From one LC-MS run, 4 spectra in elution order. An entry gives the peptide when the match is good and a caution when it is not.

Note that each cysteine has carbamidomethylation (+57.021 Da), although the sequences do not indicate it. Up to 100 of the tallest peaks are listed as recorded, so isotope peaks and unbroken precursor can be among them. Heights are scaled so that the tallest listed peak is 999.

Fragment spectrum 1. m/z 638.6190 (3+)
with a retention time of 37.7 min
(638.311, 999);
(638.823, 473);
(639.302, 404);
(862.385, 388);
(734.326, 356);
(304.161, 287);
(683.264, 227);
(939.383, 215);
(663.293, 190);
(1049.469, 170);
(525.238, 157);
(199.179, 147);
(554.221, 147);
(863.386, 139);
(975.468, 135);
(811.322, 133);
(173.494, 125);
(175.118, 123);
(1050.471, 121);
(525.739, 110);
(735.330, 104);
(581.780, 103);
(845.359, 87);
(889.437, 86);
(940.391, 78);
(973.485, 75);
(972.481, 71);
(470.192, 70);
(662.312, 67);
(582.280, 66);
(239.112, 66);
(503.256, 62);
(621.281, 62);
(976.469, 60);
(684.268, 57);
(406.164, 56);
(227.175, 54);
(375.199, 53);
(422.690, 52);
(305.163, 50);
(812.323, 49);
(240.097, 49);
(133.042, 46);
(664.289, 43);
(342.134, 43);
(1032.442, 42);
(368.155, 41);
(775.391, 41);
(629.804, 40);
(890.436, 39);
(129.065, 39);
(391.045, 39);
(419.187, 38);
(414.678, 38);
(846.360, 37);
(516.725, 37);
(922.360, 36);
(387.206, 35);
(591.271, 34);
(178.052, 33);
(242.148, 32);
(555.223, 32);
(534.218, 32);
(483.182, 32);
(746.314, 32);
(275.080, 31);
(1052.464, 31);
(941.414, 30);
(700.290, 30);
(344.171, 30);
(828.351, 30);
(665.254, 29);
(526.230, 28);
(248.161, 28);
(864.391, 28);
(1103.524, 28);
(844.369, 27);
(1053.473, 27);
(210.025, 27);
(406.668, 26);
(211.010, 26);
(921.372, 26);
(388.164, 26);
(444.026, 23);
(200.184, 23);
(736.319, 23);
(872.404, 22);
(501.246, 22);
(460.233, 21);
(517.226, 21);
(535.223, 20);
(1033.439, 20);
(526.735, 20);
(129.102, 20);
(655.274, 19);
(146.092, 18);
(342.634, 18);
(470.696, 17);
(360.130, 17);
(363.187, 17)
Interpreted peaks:
* 862.385 = y7
* 734.326 = y6
* 304.161 = y2
* 683.264 = b6
* 939.383 = b8
* 663.293 = y5
* 554.221 = b5
* 863.386 = y7 isotope
* 975.468 = y8
* 811.322 = b7
* 175.118 = y1
* 735.330 = y6 isotope
* 845.359 = y7-NH3
* 940.391 = b8 isotope
* 470.192 = b8^2
* 239.112 = b2
* 503.256 = y4
* 976.469 = y8 isotope
* 684.268 = b6 isotope
* 406.164 = b7^2
* 375.199 = y3
* 422.690 = y7-H2O^2
* 305.163 = y2 isotope
* 812.323 = b7 isotope
* 133.042 = imm(C(cam))
* 342.134 = b6^2
* 368.155 = b3
* 846.360 = y7-NH3 isotope
* 922.360 = b8-NH3
* 242.148 = int QL
* 555.223 = b5 isotope
* 483.182 = b4
* 1052.464 = b9
* 665.254 = b6-H2O
* 864.391 = y7 2nd isotope
* 1103.524 = y9
* 844.369 = y7-H2O
* 1053.473 = b9 isotope
* 406.668 = b7^2 isotope
* 921.372 = b8-H2O
* 342.634 = b6^2 isotope
* 470.696 = b8^2 isotope
* 360.130 = int QAC
Interpretation: THEDAEQQLQACQAER, probability 99%
Molecular formula: C75H120N26O31S; Precursor mass error: +0.9 ppm

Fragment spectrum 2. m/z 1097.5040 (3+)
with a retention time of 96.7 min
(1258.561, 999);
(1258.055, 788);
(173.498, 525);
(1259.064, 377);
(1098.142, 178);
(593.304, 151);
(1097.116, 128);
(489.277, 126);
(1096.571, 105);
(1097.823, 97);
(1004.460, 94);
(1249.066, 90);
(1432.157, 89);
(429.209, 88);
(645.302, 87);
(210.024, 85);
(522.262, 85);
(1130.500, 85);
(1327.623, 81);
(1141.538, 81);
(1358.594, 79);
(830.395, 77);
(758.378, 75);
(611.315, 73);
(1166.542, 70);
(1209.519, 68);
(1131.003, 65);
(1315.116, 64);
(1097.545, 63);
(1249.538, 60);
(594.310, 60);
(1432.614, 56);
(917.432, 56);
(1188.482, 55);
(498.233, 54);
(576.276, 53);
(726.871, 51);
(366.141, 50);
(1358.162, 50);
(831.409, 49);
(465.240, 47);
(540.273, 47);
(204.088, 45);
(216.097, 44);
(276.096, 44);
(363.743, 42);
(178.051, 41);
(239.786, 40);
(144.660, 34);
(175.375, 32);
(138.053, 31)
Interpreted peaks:
* 1258.561 = y27^2 isotope
* 1258.055 = y27^2
* 1259.064 = y27^2 2nd isotope
* 489.277 = y5
* 1004.460 = y10
* 429.209 = b5
* 645.302 = b7-H2O
* 1130.500 = y24^2
* 1327.623 = y13
* 830.395 = y8
* 758.378 = b8-H2O
* 1209.519 = y26^2
* 1131.003 = y24^2 isotope
* 1249.538 = y27-NH3^2
* 917.432 = y9
* 576.276 = b6
* 216.097 = int QS
Interpretation: AAQSAFSIPSAGGGGGPYGSQDSVHSSPEDSVGAR, probability 90%
Molecular formula: C137H208N42O53; Precursor mass error: +0.9 ppm

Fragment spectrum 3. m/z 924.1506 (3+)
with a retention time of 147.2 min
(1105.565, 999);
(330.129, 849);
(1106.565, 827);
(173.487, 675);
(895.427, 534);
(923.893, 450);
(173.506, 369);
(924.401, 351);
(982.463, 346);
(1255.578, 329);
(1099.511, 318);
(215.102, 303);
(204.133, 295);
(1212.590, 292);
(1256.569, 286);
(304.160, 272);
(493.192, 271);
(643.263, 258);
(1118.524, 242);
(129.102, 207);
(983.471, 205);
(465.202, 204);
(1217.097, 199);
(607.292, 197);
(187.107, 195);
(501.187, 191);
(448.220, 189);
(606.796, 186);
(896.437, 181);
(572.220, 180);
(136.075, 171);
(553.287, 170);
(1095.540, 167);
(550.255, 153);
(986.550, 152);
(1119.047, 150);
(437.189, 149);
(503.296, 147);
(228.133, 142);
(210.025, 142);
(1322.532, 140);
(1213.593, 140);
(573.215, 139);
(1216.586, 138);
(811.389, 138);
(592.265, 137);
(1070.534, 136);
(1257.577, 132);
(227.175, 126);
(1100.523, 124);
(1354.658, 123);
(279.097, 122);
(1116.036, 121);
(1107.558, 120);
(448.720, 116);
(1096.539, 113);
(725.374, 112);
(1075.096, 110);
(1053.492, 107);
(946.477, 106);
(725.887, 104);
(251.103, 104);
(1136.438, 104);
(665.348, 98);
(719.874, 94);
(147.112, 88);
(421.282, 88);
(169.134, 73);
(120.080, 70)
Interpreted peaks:
* 1105.565 = y9
* 1106.565 = y9 isotope
* 895.427 = y7
* 1099.511 = b10
* 1212.590 = b11
* 304.160 = y2
* 607.292 = b11^2 isotope
* 448.220 = y7^2
* 606.796 = b11^2
* 896.437 = y7 isotope
* 553.287 = y9^2
* 550.255 = b10^2
* 1213.593 = b11 isotope
* 1100.523 = b10 isotope
* 1107.558 = y9 2nd isotope
* 448.720 = y7^2 isotope
* 665.348 = y11-NH3^2
* 421.282 = int LPLP
Interpretation: KLNNDENVDGLLVQLPLPEHIDER, probability 60% or something unlisted, probability 40%

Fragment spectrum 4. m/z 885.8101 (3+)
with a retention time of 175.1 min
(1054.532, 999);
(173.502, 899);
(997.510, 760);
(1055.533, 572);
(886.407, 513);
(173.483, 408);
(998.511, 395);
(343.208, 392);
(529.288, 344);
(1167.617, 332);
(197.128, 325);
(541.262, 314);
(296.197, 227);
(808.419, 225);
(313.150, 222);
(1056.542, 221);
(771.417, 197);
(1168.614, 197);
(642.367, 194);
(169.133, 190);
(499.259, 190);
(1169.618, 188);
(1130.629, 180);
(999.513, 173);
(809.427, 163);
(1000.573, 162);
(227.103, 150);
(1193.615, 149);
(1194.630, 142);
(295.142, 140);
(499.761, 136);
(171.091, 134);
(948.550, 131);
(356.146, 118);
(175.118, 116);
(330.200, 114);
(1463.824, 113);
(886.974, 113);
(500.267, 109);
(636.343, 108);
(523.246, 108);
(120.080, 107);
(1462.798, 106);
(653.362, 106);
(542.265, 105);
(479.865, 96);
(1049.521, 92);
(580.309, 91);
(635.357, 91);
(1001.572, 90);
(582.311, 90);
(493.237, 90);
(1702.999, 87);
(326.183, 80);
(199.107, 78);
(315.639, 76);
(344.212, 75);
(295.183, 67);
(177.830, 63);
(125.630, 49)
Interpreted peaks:
* 1054.532 = y9
* 997.510 = y8
* 1055.533 = y9 isotope
* 998.511 = y8 isotope
* 343.208 = y3
* 529.288 = y4
* 1167.617 = y10
* 197.128 = int PV
* 541.262 = b5
* 296.197 = int PVV
* 808.419 = b8
* 313.150 = int PSQ
* 1056.542 = y9 2nd isotope
* 771.417 = y6
* 1168.614 = y10 isotope
* 642.367 = y5
* 169.133 = int PV-CO
* 499.259 = y8^2
* 1169.618 = y10 2nd isotope
* 999.513 = y8 2nd isotope
* 809.427 = b8 isotope
* 227.103 = int PE
* 1193.615 = b12
* 295.142 = int PSQ-H2O
* 499.761 = y8^2 isotope
* 356.146 = int PEE
* 175.118 = y1
* 500.267 = y8^2 2nd isotope
* 523.246 = b5-H2O
* 1462.798 = y13
* 542.265 = b5 isotope
* 580.309 = int PSQPAV
* 326.183 = y3-NH3
* 199.107 = int TP
* 344.212 = y3 isotope
Interpretation: LDPSQPAVGNLTPVVLGPEELWPAR, probability 90%
Molecular formula: C121H191N31O36; Precursor mass error: +0.6 ppm

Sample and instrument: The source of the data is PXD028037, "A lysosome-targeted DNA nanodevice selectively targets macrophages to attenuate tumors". The biological material was derived from Mus musculus. enzyme=trypsin. Acquisition details: instrument Orbitrap Fusion Lumos, fragmentation HCD.